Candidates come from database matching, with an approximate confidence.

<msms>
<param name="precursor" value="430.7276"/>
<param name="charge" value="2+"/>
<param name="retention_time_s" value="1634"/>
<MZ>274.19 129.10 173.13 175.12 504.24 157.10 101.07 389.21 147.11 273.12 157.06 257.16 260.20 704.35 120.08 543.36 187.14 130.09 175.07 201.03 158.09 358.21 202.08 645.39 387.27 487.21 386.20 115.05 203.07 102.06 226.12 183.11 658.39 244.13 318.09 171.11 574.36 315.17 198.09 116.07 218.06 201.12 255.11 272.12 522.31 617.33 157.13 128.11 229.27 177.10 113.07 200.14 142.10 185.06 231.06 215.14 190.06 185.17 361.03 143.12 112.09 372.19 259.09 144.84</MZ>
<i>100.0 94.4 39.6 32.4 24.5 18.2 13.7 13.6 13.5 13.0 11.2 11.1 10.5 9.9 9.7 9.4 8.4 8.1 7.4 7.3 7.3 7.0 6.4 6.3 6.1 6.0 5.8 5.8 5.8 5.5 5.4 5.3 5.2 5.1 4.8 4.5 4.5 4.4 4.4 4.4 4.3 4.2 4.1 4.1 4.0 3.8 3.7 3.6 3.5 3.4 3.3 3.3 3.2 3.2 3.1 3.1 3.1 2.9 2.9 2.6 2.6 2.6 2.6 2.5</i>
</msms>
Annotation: y(1) 175.12, y(2) 274.19, y(3) 387.27, y(5) 543.36, y(6) 658.39, b(2) 203.07, b(3) 318.09, y(1)-NH3 158.09, y(2)-NH3 257.16, b(2)-H2O 185.06, a(2) 175.07, int(DGV) 272.12, immonium R-NH3 112.09
Best candidate: SDDGVLVR - good, 95%
Modified residues: none; Calculated mass: 859.4399 Da; Precursor error: +0.8 ppm; Explained intensity: 31%; Backbone bonds with an ion: 5 of 7; Measured neutral mass: 859.441 Da; Stretches of unproven order: S1-D2, G4-V5

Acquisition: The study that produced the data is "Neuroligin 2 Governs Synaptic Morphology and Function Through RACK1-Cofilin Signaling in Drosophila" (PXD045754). The sample is from Drosophila melanogaster. Experimental condition: extract: affinity pull-down. The digesting enzyme was trypsin. How were the spectra acquired? On Q Exactive, using HCD.